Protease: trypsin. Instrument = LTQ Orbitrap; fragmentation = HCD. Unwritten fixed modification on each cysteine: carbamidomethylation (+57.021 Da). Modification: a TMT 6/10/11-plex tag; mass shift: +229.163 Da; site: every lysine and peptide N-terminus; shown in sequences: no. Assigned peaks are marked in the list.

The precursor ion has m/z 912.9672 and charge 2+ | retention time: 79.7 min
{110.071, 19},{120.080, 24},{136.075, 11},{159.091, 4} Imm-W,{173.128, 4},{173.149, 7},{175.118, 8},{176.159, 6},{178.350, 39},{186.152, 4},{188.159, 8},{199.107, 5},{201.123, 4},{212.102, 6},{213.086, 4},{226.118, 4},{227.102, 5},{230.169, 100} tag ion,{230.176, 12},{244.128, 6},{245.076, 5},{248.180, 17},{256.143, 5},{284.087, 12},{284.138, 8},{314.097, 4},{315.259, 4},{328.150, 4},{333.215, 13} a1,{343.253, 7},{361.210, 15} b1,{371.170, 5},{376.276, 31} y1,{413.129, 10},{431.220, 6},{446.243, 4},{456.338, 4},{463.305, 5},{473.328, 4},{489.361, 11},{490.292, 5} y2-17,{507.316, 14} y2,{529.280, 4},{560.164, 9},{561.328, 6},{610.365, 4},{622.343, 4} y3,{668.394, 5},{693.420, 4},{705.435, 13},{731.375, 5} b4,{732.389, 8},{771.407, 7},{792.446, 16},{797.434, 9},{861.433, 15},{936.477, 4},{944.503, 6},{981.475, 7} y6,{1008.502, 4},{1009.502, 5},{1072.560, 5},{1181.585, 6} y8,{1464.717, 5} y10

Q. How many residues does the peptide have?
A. 11 amino acid residues.

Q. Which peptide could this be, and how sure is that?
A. MPWSITEEDMK
Match confidence: secure, 99%

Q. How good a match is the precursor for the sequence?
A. Calc. m/z 912.9674, error -0.3 ppm.